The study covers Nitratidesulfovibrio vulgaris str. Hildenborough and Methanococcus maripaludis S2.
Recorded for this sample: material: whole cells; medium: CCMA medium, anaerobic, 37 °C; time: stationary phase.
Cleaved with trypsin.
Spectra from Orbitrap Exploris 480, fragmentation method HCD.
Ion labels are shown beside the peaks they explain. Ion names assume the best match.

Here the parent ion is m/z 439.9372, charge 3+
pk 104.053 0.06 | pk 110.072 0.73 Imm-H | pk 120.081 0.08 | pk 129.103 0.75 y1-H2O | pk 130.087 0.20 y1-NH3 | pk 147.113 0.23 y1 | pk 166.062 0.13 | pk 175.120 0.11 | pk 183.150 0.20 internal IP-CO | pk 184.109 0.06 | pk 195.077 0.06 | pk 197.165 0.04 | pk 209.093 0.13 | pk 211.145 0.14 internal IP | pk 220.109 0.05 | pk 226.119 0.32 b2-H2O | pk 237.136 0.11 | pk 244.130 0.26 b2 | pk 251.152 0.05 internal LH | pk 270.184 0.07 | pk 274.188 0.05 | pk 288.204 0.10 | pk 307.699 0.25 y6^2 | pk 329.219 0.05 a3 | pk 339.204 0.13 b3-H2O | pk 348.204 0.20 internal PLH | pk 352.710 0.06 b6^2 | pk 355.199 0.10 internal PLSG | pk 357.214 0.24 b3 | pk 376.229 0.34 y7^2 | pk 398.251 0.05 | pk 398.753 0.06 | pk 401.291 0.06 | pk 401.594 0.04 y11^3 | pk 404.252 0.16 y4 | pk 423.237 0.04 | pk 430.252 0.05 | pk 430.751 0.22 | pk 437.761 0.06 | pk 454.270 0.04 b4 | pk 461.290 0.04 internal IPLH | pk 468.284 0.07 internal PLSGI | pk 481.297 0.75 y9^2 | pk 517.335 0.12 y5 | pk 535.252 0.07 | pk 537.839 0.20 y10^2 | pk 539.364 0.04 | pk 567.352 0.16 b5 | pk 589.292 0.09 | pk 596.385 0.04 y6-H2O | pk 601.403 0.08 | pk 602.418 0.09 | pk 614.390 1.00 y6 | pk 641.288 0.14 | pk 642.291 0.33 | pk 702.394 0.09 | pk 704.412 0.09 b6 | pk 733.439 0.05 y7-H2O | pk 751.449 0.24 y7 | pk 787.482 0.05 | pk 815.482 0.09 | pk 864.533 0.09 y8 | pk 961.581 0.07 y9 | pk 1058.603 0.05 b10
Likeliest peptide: DKIPLHPLSGIK, confident, 99%
Modified residues: none | Chemical formula: C61H104N16O16 | Monoisotopic mass: 1316.7816 Da | Precursor mass error: +6.2 ppm | Protein: HD domain protein (DVU_2515, Q728T7) | Protein positions: 225-236 | Residues the ladder does not order: S9-G10